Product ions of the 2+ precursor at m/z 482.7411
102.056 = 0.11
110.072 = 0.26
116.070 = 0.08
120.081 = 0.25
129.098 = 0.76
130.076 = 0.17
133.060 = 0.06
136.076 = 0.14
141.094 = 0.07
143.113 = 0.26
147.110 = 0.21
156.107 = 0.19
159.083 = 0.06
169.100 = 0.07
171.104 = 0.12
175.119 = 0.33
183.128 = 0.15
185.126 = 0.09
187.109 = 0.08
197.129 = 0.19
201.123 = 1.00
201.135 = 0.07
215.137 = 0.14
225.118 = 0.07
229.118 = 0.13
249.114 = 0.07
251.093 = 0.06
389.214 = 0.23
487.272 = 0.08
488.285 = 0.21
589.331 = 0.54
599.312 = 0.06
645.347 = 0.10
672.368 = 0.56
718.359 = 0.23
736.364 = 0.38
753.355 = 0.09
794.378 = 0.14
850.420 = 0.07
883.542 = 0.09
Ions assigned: 201.123 [a2] | 672.368 [y6-CH4SO] | 589.331 [y5] | 736.364 [y6] | 175.119 [y1] | 389.214 [y3] | 718.359 [y6-H2O] | 488.285 [y4] | 229.118 [b2]
Leading candidate: DIM(ox)TVVDR
Certainty: 99%
Modifications: oxidation on M3
Calculated monoisotopic mass: 963.4695 Da
Bonds covered: 5 of 7
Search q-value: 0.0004
Neutral mass: 963.468 Da
Stretches of unproven order: D1-I2, V6-D7

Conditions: Proteolysis: trypsin.